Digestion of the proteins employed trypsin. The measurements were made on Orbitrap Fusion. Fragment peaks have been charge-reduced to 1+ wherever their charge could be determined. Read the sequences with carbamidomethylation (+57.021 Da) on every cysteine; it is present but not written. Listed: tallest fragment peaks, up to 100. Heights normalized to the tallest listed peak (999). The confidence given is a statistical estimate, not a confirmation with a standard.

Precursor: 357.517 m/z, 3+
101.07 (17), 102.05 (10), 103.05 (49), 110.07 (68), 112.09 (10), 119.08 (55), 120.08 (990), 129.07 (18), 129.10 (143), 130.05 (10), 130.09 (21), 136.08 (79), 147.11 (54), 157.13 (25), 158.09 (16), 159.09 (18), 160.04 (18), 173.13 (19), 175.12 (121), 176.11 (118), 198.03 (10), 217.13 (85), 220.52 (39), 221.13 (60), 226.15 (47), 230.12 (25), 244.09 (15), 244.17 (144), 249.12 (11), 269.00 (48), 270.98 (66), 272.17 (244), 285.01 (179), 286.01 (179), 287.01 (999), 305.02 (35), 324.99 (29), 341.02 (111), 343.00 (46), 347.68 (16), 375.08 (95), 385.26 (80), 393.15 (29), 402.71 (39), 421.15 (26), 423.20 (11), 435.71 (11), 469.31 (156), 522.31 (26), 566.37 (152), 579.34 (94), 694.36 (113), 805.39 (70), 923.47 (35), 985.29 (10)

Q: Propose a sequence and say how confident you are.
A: FTQDGHLPR 99%

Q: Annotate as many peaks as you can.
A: imm. Q = 101.07, imm. H = 110.07, imm. R-17 = 112.09, imm. F = 120.08, y1-17 = 158.09, y1 = 175.12, a2 = 221.13, b2 = 249.12, y2 = 272.17, y6^2+ = 347.68, y3 = 385.26, y7-18^2+ = 402.71, internal DGHL = 423.20, y4 = 522.31, y5 = 579.34, y6 = 694.36, y7-17 = 805.39, y8 = 923.47